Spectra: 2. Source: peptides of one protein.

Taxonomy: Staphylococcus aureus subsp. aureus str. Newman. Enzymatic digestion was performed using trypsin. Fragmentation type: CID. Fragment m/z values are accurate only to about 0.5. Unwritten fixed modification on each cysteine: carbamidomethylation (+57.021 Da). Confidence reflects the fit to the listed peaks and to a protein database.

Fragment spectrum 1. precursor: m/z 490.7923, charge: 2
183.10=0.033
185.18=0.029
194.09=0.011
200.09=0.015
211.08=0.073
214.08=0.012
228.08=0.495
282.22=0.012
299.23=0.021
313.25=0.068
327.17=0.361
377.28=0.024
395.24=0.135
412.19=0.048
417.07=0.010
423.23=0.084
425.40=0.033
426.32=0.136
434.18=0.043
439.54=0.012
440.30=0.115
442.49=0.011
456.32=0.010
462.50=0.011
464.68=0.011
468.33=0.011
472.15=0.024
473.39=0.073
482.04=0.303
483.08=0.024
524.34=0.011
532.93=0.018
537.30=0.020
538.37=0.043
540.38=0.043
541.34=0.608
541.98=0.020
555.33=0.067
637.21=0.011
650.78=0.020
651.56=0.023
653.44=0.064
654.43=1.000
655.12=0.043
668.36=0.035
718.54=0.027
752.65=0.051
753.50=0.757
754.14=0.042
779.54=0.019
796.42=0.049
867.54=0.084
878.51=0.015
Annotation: y1 at 185.18, y2 at 313.25, y3 at 426.32, y4 at 541.34, y5 at 654.43, y6 at 753.50, y6²⁺ at 377.28, y7 at 867.54, b2 at 228.08, b3 at 327.17, b4 at 440.30, b5 at 555.33, b6 at 668.36, b7 at 796.42, b2-NH3 at 211.08, b4-NH3 at 423.23, b5-H2O at 537.30, b5-NH3 at 538.37, a3 at 299.23, p-H2O²⁺ at 482.04
Match: LNVLDLQR[Label:13C(6)15N(4)]
Conf.: near certain, 99%

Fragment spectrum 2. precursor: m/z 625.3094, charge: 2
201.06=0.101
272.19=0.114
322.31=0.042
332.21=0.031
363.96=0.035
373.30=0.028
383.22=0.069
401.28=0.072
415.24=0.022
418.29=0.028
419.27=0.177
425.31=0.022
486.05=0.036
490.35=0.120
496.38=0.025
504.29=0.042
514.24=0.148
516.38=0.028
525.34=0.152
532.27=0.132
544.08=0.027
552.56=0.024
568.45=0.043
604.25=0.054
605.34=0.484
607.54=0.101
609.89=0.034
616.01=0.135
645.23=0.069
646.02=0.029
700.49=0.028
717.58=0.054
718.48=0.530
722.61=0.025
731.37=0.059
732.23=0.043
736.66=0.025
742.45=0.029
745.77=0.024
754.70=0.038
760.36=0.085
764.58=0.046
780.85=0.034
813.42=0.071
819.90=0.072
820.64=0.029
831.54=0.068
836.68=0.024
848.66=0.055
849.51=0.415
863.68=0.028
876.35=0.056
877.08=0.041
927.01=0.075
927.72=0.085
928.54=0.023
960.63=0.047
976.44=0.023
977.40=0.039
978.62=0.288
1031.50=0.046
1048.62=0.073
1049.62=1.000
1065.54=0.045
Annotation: y3 at 419.27, y4 at 490.35, y5 at 605.34, y6 at 718.48, y7 at 849.51, y7²⁺ at 425.31, y9 at 1049.62, y9²⁺ at 525.34, b2 at 201.06, b5 at 532.27, b7 at 760.36, b10 at 1065.54, y6-H2O at 700.49, y9-H2O at 1031.50, b4-H2O at 383.22, b5-H2O at 514.24, b7-H2O at 742.45, b8-H2O at 813.42, a4 at 373.30, a5 at 504.29, y2 or b3 at 272.19, y8 or b9 at 978.62
Match: TVAEMIDAFSR[Label:13C(6)15N(4)]
Conf.: near certain, 99%

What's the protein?
1,4-dihydroxy-2-naphthoyl-CoA synthase (menB, Q99V48).

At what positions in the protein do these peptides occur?
TVAEMIDAFSR (41-51), LNVLDLQR (94-101).

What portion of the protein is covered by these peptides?
Covered residues: 19/273 (7%).